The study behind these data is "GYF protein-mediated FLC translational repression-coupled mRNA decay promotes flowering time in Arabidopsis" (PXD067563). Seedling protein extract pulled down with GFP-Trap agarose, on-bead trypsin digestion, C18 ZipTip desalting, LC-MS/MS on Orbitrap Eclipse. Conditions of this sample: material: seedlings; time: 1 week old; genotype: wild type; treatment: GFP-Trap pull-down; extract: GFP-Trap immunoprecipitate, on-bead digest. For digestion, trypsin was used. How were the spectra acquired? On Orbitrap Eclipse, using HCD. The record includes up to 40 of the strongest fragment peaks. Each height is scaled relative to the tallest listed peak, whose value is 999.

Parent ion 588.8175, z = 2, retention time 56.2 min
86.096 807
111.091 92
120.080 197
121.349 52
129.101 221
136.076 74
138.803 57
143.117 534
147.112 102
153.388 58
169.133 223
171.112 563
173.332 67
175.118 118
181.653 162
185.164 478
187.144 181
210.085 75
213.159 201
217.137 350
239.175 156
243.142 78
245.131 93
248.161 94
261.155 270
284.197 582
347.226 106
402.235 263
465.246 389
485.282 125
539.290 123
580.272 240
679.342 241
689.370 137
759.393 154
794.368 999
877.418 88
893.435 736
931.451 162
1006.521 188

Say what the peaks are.
147.112 y1; 261.155 y2; 465.246 y4; 580.272 y5; 679.342 y6; 794.368 y7; 893.435 y8; 1006.521 y9; 171.112 b2; 284.197 b3; 129.101 y1-H2O; 143.117 a2; 185.164 int LV-CO; 213.159 int LV; 86.096 L/I immonium; 120.080 F immonium

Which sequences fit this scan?
GLLVDVDGFNK - confident

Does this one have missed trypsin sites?
Zero missed sites.